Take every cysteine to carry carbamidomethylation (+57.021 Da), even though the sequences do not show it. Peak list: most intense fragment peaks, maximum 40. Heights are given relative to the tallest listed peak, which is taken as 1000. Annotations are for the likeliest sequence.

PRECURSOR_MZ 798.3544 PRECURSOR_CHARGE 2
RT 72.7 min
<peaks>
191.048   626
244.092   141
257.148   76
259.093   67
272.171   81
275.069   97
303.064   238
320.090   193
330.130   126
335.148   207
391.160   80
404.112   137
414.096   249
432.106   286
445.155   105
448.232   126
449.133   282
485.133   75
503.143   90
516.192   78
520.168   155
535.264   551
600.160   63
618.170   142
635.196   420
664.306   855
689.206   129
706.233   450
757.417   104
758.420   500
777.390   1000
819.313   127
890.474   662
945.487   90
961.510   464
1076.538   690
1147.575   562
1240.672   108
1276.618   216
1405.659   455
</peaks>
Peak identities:
335.148 → y2 +CR
448.232 → y3 +L
535.264 → y4 +S
664.306 → y5 +E
777.390 → y6 +I
890.474 → y7 +L
961.510 → y8 +A
1076.538 → y9 +D
1147.575 → y10 +A
1276.618 → y11 +E
1405.659 → y12 +E
191.048 → b1 +[+43.0058]-M[+15.9949]
320.090 → b2 +E
449.133 → b3 +E
520.168 → b4 +A
635.196 → b5 +D
706.233 → b6 +A
819.313 → b7 +L
259.093 → internal-EE
330.130 → internal-EEA
445.155 → internal-EEAD
What it could be: {"[+43.0058]-M[+15.9949]EEADALIESLCR": 0.99}
Modified residues: carbamylation on the N-terminus and oxidation on M1 | Elemental formula: C63H106N18O26S2 | Theoretical neutral mass: 1594.6967 Da | Mass error: -1.5 ppm | Species: Homo sapiens | Order not shown by the fragments: C12-R13

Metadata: Species sampled: Homo sapiens. Conditions of this sample: strain: BT-474; material: cultured breast cancer cells; extract: full proteome, hydrophilic strong anion exchange fractionation; fraction: 19. Digested with trypsin. The spectra were recorded with HCD fragmentation.